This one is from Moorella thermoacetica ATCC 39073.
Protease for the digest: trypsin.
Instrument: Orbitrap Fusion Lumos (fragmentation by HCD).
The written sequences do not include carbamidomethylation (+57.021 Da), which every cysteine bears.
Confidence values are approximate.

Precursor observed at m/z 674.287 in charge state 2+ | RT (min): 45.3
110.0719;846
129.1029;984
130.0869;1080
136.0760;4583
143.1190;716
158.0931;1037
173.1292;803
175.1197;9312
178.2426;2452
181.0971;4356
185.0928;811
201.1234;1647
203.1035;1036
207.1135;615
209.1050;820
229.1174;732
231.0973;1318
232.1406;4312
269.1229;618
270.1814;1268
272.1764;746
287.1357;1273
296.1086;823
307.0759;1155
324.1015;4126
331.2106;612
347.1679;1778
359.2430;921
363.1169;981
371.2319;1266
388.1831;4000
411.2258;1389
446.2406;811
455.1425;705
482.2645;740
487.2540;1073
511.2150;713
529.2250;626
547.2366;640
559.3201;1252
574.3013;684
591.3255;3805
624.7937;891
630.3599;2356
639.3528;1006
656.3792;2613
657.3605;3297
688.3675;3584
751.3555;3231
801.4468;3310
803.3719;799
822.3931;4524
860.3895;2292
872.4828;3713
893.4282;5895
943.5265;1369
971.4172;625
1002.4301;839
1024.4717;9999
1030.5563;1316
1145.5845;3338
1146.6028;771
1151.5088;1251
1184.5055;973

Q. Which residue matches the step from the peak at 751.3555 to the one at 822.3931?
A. A residue mass of 71.0371, that of alanine (A), matches the observed gap of 71.0376.

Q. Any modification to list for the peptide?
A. No, nothing to report.

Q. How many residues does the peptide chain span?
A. Number of residues: 11.

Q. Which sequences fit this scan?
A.
1. YCMAACPYGVR 0.99

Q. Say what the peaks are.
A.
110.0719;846 ?
129.1029;984 ?
130.0869;1080 ?
136.0760;4583 imm. Y
143.1190;716 ?
158.0931;1037 y1-17
173.1292;803 ?
175.1197;9312 y1
178.2426;2452 ?
181.0971;4356 ?
185.0928;811 ?
201.1234;1647 ?
203.1035;1036 ?
207.1135;615 ?
209.1050;820 ?
229.1174;732 ?
231.0973;1318 ?
232.1406;4312 ?
269.1229;618 ?
270.1814;1268 ?
272.1764;746 ?
287.1357;1273 ?
296.1086;823 a2
307.0759;1155 ?
324.1015;4126 b2
331.2106;612 y3
347.1679;1778 ?
359.2430;921 ?
363.1169;981 CMA internal
371.2319;1266 ?
388.1831;4000 ?
411.2258;1389 ?
446.2406;811 ?
455.1425;705 b3
482.2645;740 ?
487.2540;1073 ?
511.2150;713 ?
529.2250;626 ?
547.2366;640 ?
559.3201;1252 ?
574.3013;684 y5-17
591.3255;3805 y5
624.7937;891 ?
630.3599;2356 ?
639.3528;1006 ?
656.3792;2613 ?
657.3605;3297 ?
688.3675;3584 ?
751.3555;3231 y6
801.4468;3310 ?
803.3719;799 ?
822.3931;4524 y7
860.3895;2292 ?
872.4828;3713 ?
893.4282;5895 y8
943.5265;1369 ?
971.4172;625 ?
1002.4301;839 ?
1024.4717;9999 y9
1030.5563;1316 ?
1145.5845;3338 ?
1146.6028;771 ?
1151.5088;1251 ?
1184.5055;973 y10

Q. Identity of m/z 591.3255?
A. The ion y5 gives the peak at m/z 591.3255; it corresponds to the last 5 residues (PYGVR), charge 1+.

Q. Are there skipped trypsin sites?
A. It has none.

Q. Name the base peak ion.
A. The annotation at m/z 1024.4717 is y9, which stands for the last 9 residues (MAACPYGVR), charge 1+.

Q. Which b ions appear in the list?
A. b2 and b3.